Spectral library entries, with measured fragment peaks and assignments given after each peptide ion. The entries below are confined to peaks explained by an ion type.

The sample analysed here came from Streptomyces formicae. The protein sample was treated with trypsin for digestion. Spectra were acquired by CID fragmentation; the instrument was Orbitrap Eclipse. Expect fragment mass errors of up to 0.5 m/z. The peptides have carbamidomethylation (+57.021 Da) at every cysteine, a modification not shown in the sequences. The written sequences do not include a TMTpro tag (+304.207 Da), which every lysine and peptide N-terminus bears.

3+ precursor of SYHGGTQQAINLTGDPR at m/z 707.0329
272.16 32 y2
582.39 7 b8++
617.81 5 b9++
692.35 4 b3
772.39 3 y7
787.89 4 b12++
885.43 2 y8
907.47 2 b6
924.96 100 b15++
Confidence in the match: secure, 99%

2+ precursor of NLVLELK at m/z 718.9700
419.30 34 b1
451.38 63 y1
504.43 9 a2
532.32 43 b2
564.45 63 y2
603.29 16 a3
631.44 96 b3
675.42 9 y3-H2O
693.54 44 y3
709.96 21 p-H2O++
744.50 42 b4
806.55 100 y4
807.58 11 y4 iso1
873.60 70 b5
874.48 8 b5 iso1
905.62 44 y5
986.62 52 b6
1018.70 34 y6
1019.63 11 y6 iso1
Confidence in the match: secure, 99%

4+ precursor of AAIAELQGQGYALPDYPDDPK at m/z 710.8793
274.68 17 y2++
376.15 22 b1
437.28 20 b6++
438.24 73 y5++
451.34 26 y1
519.77 16 y6++
529.85 12 b8++
548.43 65 y2
549.40 13 y2 iso1
560.39 12 b3
593.84 12 b9++
622.41 68 b10++
625.83 100 y8++
682.42 28 y9++
739.36 71 b12++
760.47 23 b5
795.88 62 b13++
799.37 13 y11++
827.94 33 y12++
873.62 10 b6
875.49 32 y5
920.47 21 y14++
983.50 17 b16++ or b7-H2O
1590.87 27 b13
1591.84 17 b13 iso1
Confidence in the match: secure, 99%